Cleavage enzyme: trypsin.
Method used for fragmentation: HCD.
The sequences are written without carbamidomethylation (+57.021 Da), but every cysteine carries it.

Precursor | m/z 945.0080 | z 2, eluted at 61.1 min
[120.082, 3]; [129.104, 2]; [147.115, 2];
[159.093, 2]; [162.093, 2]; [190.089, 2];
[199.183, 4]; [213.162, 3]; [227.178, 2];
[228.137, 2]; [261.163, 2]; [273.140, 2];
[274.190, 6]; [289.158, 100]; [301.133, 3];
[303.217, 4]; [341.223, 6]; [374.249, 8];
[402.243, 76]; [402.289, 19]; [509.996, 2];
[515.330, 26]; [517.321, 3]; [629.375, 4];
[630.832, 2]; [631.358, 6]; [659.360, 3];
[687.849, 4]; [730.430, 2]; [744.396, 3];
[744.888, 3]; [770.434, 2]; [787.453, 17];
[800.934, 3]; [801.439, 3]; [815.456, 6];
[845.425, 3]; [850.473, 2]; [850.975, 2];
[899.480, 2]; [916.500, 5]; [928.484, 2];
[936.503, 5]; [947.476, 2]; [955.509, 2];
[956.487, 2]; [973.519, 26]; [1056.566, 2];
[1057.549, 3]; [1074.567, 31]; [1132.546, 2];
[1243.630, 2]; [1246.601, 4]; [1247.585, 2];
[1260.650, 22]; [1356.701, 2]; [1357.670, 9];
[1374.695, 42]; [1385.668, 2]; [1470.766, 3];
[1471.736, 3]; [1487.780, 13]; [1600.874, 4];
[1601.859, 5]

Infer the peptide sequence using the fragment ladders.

The 2+ precursor at m/z 945.0080 corresponds to a neutral mass of 1888.001 Da.

With water plus a proton (19.018) as the starting point, the y ladder from the C-terminus reads:
y1 147.115: +128.097 = K
y2 303.217: +156.102 = R
y3 402.289: +99.072 = V
y4 517.321: +115.032 = D
y5 631.358: +114.037 = N
y6 730.430: +99.072 = V
y7 787.453: +57.023 = G
y ion 1074.567: +287.114 = perhaps T + W (order unknown)
y ion 1260.650: +186.083 = W
y ion 1374.695: +114.045 = N
y ion 1487.780: +113.085 = L/I
y ion 1600.874: +113.094 = L/I
Between the last y ion and the whole peptide (MH+): 288.13 = perhaps C(+57.02) + K (order unknown)

b ladder as read from the N-terminus, with a proton (1.007) as the base:
b1 190.089: +189.082 = F with the terminal +42.01
b2 289.158: +99.069 = V
b3 402.243: +113.085 = L/I
b4 515.330: +113.087 = L/I
b5 629.375: +114.045 = N
b6 815.456: +186.081 = W
b7 916.500: +101.044 = T
b8 973.519: +57.019 = G

Between the cleavages of b 973.519 and y 787.453, by the precursor mass: 129.04 = E

Calculated mass 1887.984 Da; matched peptide (+42.01)-FVLINWTGEGVNDVRK. Caveat: nothing in these steps tells L from I.

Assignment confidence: 99%
Matched peaks:
mz,ion
289.158,b2
402.243,b3
1374.695,y12
1074.567,y10
515.330,b4
973.519,b8
1260.650,y11
402.289,y3
787.453,y7
1487.780,y13
1357.670,y12-17
374.249,a3
631.358,y5
341.223,LIN internal
815.456,b6
916.500,b7
936.503,precursor-17^2
687.849,y12^2
303.217,y2
199.183,LI-28 internal
1600.874,y14
629.375,b5
744.396,y13^2
801.439,y14^2 iso1
517.321,y4
1470.766,y13-17
213.162,VL internal
800.934,y14^2
301.133,NW internal
120.082,imm F
1057.549,y10-17
228.137,IN internal
159.093,imm W
850.975,y15^2 iso1
273.140,NW-28 internal
770.434,y7-17
261.163,a2
227.178,LI internal
1243.630,y11-17
147.115,y1
899.480,b7-17
850.473,y15^2
190.089,b1
162.093,a1
955.509,b8-18
129.104,y1-18
630.832,y11^2
730.430,y6
1056.566,y10-18